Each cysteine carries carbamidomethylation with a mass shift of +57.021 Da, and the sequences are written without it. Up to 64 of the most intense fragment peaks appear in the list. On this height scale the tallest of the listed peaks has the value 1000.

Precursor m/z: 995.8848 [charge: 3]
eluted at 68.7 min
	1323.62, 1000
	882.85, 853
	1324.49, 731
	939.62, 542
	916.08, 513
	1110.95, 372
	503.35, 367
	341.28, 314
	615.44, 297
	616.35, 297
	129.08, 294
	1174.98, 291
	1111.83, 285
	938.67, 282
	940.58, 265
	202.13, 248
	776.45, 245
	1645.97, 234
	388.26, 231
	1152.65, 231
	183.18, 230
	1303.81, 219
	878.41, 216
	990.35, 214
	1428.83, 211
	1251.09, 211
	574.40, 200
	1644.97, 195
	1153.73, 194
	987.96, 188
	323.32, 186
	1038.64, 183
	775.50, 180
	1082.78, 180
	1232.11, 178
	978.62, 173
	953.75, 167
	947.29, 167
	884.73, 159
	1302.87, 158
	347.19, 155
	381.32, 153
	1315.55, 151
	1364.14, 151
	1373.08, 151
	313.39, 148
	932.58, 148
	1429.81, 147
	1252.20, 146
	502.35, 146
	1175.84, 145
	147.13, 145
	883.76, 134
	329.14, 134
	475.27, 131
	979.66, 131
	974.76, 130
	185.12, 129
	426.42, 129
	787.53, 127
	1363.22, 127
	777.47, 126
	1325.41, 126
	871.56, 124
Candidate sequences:
* KIVPSIKPEDLTYAQGYGGVRPQLIDK, very likely
Modifications: none | Precursor error: -0.3 ppm | Taxon: Toxoplasma gondii | Measured neutral mass: 2984.633 Da
Interpreted peaks:
	1323.62, 1000 = y24²⁺
	882.85, 853 = y24³⁺
	1324.49, 731 = ?
	939.62, 542 = y17²⁺
	916.08, 513 = ?
	1110.95, 372 = y20²⁺
	503.35, 367 = ?
	341.28, 314 = b3
	615.44, 297 = ?
	616.35, 297 = ?
	129.08, 294 = y1-H2O
	1174.98, 291 = y21²⁺
	1111.83, 285 = ?
	938.67, 282 = ?
	940.58, 265 = ?
	202.13, 248 = ?
	776.45, 245 = ?
	1645.97, 234 = ?
	388.26, 231 = ?
	1152.65, 231 = ?
	183.18, 230 = ?
	1303.81, 219 = b12-H2O
	878.41, 216 = ?
	990.35, 214 = ?
	1428.83, 211 = ?
	1251.09, 211 = ?
	574.40, 200 = ?
	1644.97, 195 = ?
	1153.73, 194 = ?
	987.96, 188 = ?
	323.32, 186 = b3-H2O
	1038.64, 183 = ?
	775.50, 180 = ?
	1082.78, 180 = y10
	1232.11, 178 = ?
	978.62, 173 = ?
	953.75, 167 = ?
	947.29, 167 = b26³⁺ or y26-H2O³⁺
	884.73, 159 = ?
	1302.87, 158 = y12
	347.19, 155 = ?
	381.32, 153 = ?
	1315.55, 151 = ?
	1364.14, 151 = ?
	1373.08, 151 = y25²⁺
	313.39, 148 = a3
	932.58, 148 = ?
	1429.81, 147 = ?
	1252.20, 146 = ?
	502.35, 146 = ?
	1175.84, 145 = ?
	147.13, 145 = y1
	883.76, 134 = ?
	329.14, 134 = ?
	475.27, 131 = ?
	979.66, 131 = ?
	974.76, 130 = ?
	185.12, 129 = ?
	426.42, 129 = ?
	787.53, 127 = ?
	1363.22, 127 = b25²⁺
	777.47, 126 = ?
	1325.41, 126 = ?
	871.56, 124 = ?

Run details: The material is from Toxoplasma gondii. The enzyme used for digestion was trypsin. Recorded on Orbitrap Eclipse. Fragment m/z values are accurate only to about 0.5.